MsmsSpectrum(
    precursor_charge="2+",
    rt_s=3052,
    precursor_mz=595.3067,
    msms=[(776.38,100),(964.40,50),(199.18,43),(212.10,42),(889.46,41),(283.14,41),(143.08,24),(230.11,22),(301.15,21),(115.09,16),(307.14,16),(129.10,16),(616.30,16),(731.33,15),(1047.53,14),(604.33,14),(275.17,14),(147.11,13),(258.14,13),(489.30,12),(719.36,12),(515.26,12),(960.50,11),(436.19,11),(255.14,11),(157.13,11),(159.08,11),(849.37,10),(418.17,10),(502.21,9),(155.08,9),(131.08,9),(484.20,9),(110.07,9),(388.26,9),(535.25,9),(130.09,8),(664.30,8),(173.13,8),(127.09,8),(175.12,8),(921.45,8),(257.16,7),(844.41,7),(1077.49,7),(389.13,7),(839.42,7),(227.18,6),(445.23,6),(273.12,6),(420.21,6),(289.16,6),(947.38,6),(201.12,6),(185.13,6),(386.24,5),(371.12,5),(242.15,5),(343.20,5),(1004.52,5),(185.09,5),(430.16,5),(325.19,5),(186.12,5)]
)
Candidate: AASAIGDDTLQK, probability 0.99
Monoisotopic mass: 1188.5986 Da
Intensity explained: 60%
Order not shown by the fragments: none
Annotated peaks: 115.09 = a2, 129.10 = y1-H2O, 130.09 = y1-NH3, 131.08 = int. AS-CO, 143.08 = b2, 147.11 = y1, 157.13 = int. AI-CO, 159.08 = int. AS, 185.13 = int. AI, 212.10 = b3-H2O, 230.11 = b3, 242.15 = int. LQ, 257.16 = y2-H2O, 258.14 = y2-NH3, 275.17 = y2, 283.14 = b4-H2O, 301.15 = b4, 325.19 = int. TLQ-H2O, 343.20 = int. TLQ, 388.26 = y3, 389.13 = int. GDDT, 445.23 = y8++, 489.30 = y4, 515.26 = y10-H2O++, 604.33 = y5, 719.36 = y6, 776.38 = y7, 889.46 = y8, 960.50 = y9, 1047.53 = y10

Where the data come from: Sample details: organism: microbial mat metagenome (Epsilon- and Gammaproteobacteria); material: filamentous microbial biofilm; setting: shallow-water marine gas vent, about 3 m depth; extract: total protein, Laemmli buffer and urea, in-gel trypsin digest; method: label-free nanoLC-MS/MS, C18, Q Exactive HF, data-dependent acquisition. Digestion: trypsin.